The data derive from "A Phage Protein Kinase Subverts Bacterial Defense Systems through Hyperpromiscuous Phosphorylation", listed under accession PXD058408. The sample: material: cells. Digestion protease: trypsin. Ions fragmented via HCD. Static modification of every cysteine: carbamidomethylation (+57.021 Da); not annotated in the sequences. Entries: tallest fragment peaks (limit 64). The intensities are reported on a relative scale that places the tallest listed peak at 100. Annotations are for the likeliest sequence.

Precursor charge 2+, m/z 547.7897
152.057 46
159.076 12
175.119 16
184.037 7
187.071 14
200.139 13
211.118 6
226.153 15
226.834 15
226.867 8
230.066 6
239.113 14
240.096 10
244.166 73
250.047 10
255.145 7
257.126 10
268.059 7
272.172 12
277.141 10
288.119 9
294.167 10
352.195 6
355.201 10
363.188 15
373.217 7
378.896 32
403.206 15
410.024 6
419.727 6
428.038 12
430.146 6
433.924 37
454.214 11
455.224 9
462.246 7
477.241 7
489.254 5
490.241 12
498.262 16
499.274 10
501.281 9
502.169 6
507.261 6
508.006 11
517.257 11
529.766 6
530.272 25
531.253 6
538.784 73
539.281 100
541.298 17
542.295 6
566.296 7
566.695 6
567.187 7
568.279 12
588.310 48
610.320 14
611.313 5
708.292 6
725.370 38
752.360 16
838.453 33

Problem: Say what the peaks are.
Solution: y1 +R = 175.12; y2 +P = 272.17; y3 +T = 373.22; y4 +Q = 501.28; y5 +S = 588.31; y6 +H = 725.37; y6²⁺ = 363.19; y7 +L = 838.45; y7²⁺ = 419.73; b2 +QQ = 257.13; y2-NH3 = 255.15; b2-H2O = 239.11; b2-NH3 = 240.10; b3-H2O = 352.20; b4-H2O = 489.25; b4-NH3 = 490.24; b7-H2O²⁺ = 403.21; parent-H2O²⁺ = 538.78; parent-NH3²⁺ = 539.28

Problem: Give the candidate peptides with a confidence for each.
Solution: QQLHSQTPR - 99%

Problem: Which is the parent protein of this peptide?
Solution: Exoribonuclease 2 (rnb, Q8X7D6), residues 13 to 21.

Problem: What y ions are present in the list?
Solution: y1, y2, y3, y4, y5, y6 and y7.